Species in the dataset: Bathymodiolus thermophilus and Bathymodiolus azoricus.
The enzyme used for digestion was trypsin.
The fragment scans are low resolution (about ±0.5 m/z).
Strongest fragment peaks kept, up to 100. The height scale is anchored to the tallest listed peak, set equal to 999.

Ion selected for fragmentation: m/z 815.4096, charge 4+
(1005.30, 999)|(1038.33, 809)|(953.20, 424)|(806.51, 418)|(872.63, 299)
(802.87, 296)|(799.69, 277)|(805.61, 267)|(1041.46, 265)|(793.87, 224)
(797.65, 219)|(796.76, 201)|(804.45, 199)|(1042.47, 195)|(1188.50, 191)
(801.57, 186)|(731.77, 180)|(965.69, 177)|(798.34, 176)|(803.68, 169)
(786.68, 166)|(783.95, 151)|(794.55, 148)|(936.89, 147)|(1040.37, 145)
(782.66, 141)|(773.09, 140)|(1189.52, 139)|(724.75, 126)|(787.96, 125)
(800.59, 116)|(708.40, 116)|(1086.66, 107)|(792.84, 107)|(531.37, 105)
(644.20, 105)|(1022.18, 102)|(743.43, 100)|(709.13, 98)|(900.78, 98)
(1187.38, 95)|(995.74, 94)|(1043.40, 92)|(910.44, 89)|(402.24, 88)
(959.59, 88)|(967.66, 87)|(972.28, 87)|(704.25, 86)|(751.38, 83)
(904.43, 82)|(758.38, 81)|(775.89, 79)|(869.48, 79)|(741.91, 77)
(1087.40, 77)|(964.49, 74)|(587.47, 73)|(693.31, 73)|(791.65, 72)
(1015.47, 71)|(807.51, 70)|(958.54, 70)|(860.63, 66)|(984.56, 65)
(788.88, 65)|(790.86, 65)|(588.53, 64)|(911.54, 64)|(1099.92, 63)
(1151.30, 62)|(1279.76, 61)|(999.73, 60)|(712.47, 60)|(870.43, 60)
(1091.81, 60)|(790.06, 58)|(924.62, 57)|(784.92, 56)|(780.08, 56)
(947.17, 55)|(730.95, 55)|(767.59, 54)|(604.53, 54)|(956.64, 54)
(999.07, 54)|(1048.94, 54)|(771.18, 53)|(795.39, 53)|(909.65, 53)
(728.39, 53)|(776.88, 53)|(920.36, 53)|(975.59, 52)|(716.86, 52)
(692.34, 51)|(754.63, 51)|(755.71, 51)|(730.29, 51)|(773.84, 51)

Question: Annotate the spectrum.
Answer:
  402.24 y4
  531.37 y5 +E
  958.54 y9
  758.38 y14 2+
  975.59 b9
  936.89 b17 2+
  965.69 b18 2+ +G
  1022.18 b19 2+ +L
  1086.66 b20 2+ +E
  1151.30 b21 2+ +E
  953.20 b26 3+
  1005.30 b28 3+ +GV
  1038.33 b29 3+ +V
  644.20 y6 or b18 3+
  872.63 b16 2+ or b24 3+

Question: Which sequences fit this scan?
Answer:
1. KAVM(ox)QEANSADREALLEGLEEGQEIEGVVK [0.99]

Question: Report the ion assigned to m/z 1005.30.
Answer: That peak, m/z 1005.30, is b28 3+: the first 28 residues (KAVMQEANSADREALLEGLEEGQEIEGV), charge 3+.